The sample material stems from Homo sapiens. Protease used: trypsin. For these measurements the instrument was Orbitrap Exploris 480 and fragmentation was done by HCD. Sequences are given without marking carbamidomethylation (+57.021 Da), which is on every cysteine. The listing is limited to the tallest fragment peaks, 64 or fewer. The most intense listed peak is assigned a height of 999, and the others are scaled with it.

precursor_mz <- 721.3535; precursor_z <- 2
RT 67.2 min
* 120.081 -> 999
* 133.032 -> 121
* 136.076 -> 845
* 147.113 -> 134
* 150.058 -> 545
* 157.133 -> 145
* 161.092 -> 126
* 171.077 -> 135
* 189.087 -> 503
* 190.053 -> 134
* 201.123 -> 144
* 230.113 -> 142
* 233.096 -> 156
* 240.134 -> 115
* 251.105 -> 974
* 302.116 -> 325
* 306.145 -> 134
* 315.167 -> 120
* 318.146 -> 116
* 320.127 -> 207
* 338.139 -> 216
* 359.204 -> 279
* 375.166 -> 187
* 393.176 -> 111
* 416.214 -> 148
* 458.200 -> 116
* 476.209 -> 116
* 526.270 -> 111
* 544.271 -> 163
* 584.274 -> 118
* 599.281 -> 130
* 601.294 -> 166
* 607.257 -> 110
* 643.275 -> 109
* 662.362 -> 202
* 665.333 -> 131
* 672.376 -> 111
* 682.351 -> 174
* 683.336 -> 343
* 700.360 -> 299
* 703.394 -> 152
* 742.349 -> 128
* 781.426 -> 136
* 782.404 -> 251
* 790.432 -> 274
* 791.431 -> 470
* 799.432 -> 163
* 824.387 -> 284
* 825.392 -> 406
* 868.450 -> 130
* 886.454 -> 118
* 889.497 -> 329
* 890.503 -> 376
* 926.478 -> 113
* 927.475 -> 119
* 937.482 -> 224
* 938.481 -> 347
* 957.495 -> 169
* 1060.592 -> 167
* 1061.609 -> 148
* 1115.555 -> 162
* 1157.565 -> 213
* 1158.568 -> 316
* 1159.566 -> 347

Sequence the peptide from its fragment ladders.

With a charge of 2+, the precursor at m/z 721.3535 amounts to 1440.692 Da as a neutral molecule.

y ladder, read from the C-terminal end, beginning with water plus a proton (19.018):
y1 150.058: +131.040 = M
y2 251.105: +101.047 = T
y3 338.139: +87.034 = S
y? 643.275: +305.136 = an unread stretch
y? 742.349: +99.074 = V
Intact peptide (MH+) less the final y ion: 699.35 = an unread stretch

The b series goes from the N-terminus, and its starting value is a proton (1.007):
b2 201.123: +200.116 = a gap that fits L/I + S, or T + V (order open)
b3 315.167: +114.044 = N
b4 416.214: +101.047 = T
b5 544.271: +128.057 = Q
b6 601.294: +57.023 = G
b7 700.360: +99.066 = V
b8 799.432: +99.072 = V
b9 886.454: +87.022 = S
b10 957.495: +71.041 = A

The complement of y 338.139 lies 147.07 from b 957.495: F

So far the sequence reads <gap 200.116>NTQGVVSAFSTM, with masses in place of the unread parts.

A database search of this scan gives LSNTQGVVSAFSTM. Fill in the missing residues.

200.116 = LS (calculated 200.116)
Its calculated mass is 1440.692 Da, and the precursor gives 1440.692.

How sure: 0.99
Labelled peaks: {"150.058": "y1", "251.105": "y2", "338.139": "y3", "643.275": "y6", "742.349": "y7", "201.123": "b2", "315.167": "b3", "416.214": "b4", "544.271": "b5", "601.294": "b6", "700.360": "b7", "799.432": "b8", "886.454": "b9", "957.495": "b10", "233.096": "y2-H2O", "320.127": "y3-H2O", "584.274": "b6-NH3", "682.351": "b7-H2O", "683.336": "b7-NH3", "781.426": "b8-H2O", "782.404": "b8-NH3", "868.450": "b9-H2O", "161.092": "int. ST-CO", "171.077": "int. ST-H2O", "189.087": "int. ST", "230.113": "int. TQ", "306.145": "int. SAF", "393.176": "int. SAFS", "120.081": "Imm-F"}